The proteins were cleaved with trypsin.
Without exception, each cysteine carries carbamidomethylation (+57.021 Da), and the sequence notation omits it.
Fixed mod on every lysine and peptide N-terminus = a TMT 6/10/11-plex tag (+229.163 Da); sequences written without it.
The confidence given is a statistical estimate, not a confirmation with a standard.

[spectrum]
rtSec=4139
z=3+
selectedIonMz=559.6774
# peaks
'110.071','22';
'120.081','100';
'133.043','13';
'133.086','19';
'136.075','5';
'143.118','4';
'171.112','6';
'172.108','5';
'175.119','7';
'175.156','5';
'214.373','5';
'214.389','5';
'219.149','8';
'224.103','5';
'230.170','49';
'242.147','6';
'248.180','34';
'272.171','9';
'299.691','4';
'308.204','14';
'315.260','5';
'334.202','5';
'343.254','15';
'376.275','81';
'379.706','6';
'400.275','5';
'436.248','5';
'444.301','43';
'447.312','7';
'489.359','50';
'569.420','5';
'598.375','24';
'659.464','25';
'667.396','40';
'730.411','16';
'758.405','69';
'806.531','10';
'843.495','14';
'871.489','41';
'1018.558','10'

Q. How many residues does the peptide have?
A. Its length is 11 residues.

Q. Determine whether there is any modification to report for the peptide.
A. No, none.

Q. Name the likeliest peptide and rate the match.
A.
1. LTPGCLFVALK | 98%

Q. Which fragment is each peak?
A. y1 = 376.28; y2 = 489.36; y4 = 659.46; y5 = 806.53; b1 = 343.25; b2 = 444.30; b4 = 598.38; b5 = 758.41; b6 = 871.49; b7 = 1018.56; a1 = 315.26; a5 = 730.41; a6 = 843.50; int. VA-CO = 143.12; int. VA = 171.11; imm. F = 120.08; imm. C(cam) = 133.04; intact tag = 230.17